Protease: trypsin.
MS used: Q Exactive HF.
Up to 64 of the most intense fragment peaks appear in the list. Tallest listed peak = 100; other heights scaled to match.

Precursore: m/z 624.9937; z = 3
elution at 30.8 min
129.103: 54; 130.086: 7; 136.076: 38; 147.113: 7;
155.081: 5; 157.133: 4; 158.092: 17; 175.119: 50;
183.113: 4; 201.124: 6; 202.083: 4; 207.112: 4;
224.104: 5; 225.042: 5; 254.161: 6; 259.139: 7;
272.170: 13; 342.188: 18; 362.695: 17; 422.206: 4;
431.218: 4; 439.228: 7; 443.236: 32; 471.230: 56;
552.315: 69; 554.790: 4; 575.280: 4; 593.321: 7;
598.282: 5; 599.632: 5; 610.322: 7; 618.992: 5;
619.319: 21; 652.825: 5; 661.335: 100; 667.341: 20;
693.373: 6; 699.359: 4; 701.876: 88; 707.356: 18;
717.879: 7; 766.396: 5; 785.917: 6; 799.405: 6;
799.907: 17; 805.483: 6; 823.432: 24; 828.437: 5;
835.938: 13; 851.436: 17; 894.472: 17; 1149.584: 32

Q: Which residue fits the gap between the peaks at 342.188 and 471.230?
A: Gap of 129.042 observed, consistent with residue mass 129.043 for glutamate (E).

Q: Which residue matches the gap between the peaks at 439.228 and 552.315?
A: Subtraction gives 113.087, which matches the residue mass of leucine or isoleucine (L/I) (113.084).

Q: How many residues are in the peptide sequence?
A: It has 18 residues.

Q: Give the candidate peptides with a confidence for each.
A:
- GGAREPRPGTAGVDIYTR (very high, 99%)

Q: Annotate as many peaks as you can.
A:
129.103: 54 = ?; 130.086: 7 = ?; 136.076: 38 = immonium Y; 147.113: 7 = ?;
155.081: 5 = internal PG; 157.133: 4 = ?; 158.092: 17 = a3; 175.119: 50 = y1;
183.113: 4 = ?; 201.124: 6 = ?; 202.083: 4 = ?; 207.112: 4 = ?;
224.104: 5 = ?; 225.042: 5 = ?; 254.161: 6 = internal PR; 259.139: 7 = y2-NH3;
272.170: 13 = ?; 342.188: 18 = b4; 362.695: 17 = b7++; 422.206: 4 = y3-NH3;
431.218: 4 = b9-NH3++; 439.228: 7 = y3; 443.236: 32 = a5; 471.230: 56 = b5;
552.315: 69 = y4; 554.790: 4 = ?; 575.280: 4 = ?; 593.321: 7 = ?;
598.282: 5 = ?; 599.632: 5 = ?; 610.322: 7 = ?; 618.992: 5 = prec-H2O+++;
619.319: 21 = prec-NH3+++; 652.825: 5 = b14-NH3++; 661.335: 100 = b14++; 667.341: 20 = y5;
693.373: 6 = ?; 699.359: 4 = ?; 701.876: 88 = y13++; 707.356: 18 = b7-NH3;
717.879: 7 = b15++; 766.396: 5 = ?; 785.917: 6 = ?; 799.405: 6 = b16++;
799.907: 17 = ?; 805.483: 6 = ?; 823.432: 24 = y7; 828.437: 5 = ?;
835.938: 13 = y15-NH3++; 851.436: 17 = ?; 894.472: 17 = y8; 1149.584: 32 = y11